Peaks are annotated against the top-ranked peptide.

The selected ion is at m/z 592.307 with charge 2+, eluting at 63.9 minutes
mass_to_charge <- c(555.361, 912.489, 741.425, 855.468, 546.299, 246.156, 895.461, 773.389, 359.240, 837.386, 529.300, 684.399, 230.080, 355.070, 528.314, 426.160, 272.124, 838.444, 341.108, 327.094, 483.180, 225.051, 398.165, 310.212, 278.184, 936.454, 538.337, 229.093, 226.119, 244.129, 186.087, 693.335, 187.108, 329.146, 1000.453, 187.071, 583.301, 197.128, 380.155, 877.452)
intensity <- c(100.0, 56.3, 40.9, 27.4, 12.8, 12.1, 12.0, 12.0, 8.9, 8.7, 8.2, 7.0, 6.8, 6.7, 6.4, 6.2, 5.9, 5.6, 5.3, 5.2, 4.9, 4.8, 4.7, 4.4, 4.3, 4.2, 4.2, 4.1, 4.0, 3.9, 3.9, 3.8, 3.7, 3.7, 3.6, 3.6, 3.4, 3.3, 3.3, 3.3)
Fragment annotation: 246.156 -> y2 +AR; 359.240 -> y3 +L; 555.361 -> y5 +PV; 684.399 -> y6 +E; 741.425 -> y7 +G; 855.468 -> y8 +N; 912.489 -> y9 +G; 272.124 -> b3 +GDV; 329.146 -> b4 +G; 538.337 -> y5-NH3; 838.444 -> y8-NH3; 895.461 -> y9-NH3; 426.160 -> b5-NH3; 483.180 -> b6-NH3; 244.129 -> a3; 583.301 -> precursor-H2O++; 187.071 -> int(GE); 197.128 -> int(PV); 229.093 -> int(GNG); 310.212 -> int(PVL); 398.165 -> int(NGEP)
Putative peptide: GDVGNGEPVLAR
How sure: 99%
PTMs: none
Monoisotopic mass: 1182.5993 Da
Share of listed intensity explained: 74%
Bond coverage: 7 of 11
Protein: Riboflavin biosynthesis protein RibBA (ribBA, Q8KC35)

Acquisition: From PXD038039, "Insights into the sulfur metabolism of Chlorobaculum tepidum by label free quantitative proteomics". The biological material was derived from Chlorobaculum tepidum TLS. Peptides were generated by digestion with trypsin. Acquired with HCD fragmentation.